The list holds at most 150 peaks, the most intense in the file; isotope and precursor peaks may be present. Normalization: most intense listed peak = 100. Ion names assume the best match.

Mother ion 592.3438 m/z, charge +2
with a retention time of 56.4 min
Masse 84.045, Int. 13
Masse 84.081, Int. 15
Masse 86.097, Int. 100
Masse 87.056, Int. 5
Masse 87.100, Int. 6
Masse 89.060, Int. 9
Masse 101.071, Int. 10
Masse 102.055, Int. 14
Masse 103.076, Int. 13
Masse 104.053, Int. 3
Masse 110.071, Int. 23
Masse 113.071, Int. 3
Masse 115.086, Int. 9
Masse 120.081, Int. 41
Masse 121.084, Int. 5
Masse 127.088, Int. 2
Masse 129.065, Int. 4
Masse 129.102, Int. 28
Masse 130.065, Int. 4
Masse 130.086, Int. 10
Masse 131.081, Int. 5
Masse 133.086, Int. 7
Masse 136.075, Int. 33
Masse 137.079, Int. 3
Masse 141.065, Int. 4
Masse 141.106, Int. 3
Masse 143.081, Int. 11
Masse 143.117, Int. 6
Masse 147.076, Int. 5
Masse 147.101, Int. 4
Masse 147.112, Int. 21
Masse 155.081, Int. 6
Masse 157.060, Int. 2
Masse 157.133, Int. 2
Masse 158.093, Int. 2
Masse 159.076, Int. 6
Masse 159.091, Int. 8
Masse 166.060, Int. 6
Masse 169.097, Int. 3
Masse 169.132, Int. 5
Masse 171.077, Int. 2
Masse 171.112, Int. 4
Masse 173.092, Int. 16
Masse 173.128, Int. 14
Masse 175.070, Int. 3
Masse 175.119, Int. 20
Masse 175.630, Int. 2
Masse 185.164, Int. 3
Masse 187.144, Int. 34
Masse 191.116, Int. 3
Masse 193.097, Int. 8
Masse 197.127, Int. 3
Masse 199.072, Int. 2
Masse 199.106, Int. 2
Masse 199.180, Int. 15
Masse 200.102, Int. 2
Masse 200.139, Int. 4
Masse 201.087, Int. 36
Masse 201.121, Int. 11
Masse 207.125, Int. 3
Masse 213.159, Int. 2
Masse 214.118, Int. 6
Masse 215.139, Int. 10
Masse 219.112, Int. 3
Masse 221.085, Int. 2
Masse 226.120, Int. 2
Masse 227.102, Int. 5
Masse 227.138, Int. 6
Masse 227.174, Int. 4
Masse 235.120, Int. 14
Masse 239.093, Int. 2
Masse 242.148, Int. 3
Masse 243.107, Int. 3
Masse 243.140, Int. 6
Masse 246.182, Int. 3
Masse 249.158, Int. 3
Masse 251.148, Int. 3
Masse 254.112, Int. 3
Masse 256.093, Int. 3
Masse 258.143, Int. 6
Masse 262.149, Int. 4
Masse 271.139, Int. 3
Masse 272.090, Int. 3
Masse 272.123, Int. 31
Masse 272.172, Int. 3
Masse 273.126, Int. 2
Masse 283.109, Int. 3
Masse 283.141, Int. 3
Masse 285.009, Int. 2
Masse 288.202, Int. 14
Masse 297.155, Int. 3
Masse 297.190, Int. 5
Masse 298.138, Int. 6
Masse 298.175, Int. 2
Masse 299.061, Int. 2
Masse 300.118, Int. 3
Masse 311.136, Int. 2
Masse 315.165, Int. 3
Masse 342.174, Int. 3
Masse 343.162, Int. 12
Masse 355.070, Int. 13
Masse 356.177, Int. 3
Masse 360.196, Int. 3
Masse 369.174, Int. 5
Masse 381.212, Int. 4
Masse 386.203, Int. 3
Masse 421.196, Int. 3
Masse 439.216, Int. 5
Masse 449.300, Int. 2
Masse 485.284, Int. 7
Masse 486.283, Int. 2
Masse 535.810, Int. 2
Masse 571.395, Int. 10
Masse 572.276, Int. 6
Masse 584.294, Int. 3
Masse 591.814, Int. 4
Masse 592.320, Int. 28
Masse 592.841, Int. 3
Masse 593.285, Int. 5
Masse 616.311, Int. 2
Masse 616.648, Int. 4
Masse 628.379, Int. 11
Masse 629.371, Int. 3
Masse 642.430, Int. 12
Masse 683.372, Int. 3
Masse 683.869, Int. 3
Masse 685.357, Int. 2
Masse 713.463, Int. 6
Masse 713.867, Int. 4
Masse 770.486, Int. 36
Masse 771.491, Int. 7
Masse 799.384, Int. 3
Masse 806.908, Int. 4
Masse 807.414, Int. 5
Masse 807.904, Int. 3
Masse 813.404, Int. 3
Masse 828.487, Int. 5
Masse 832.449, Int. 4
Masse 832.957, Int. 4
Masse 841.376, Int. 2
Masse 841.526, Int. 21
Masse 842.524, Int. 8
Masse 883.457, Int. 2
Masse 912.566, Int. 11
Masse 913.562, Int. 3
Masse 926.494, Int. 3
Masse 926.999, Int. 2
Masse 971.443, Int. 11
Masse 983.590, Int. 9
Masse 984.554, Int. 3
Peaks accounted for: y(1) at 175.119, y(2) at 288.202, y(5) at 571.395, y(6) at 642.430, y(7) at 713.463, y(8) at 770.486, y(9) at 841.526, y(10) at 912.566, y(11) at 983.590, b(2) at 201.087, b(3) at 272.123, b(4) at 343.162, y(1)-NH3 at 158.093, b(3)-H2O at 254.112, a(2) at 173.092, a(4) at 315.165, int AAG at 200.102, int AAA at 214.118, int AGI at 242.148, int AAAG at 271.139, imm. E-H2O at 84.045, imm. L/I at 86.097, imm. E at 102.055, imm. L/I M+1 at 87.100, b(3) M+1 at 273.126, y(8) M+1 at 771.491, y(9) M+1 at 842.524, y(10) M+1 at 913.562
Hits:
1. AEAAAGAAGILLR, probability 99%
Modified residues: none
Monoisotopic mass: 1182.6721 Da
Mass error: +0.8 ppm
Explained intensity: 35%
Bond coverage: 9 of 12
From protein: Homologous-pairing protein 2 homolog (PSMC3IP, Q9P2W1)
Order taken from the database: A1-E2, G9-L11
Another precursor seems to contribute: SLGLQLPDGQR/2 at m/z 592.33, with b(2) at 201.121, b(3) at 258.143, y(3) at 360.196, y(5) at 572.276, y(6) at 685.357

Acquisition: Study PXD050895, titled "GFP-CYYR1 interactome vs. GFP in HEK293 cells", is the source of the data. Organism: Homo sapiens. The study asks which proteins interact with the previously uncharacterised protein CYYR1. HEK293 cells were transfected with GFP-CYYR1 or GFP alone, and lysates were purified on GFP-Trap resin and compared by label-free quantitative proteomics, with five biological replicates per condition. Sample conditions: strain: HEK293; material: cell lysate; extract: GFP-Trap affinity pull-down. The proteins had been digested by trypsin. Tandem mass spectra were obtained on Q Exactive HF-X by means of HCD fragmentation.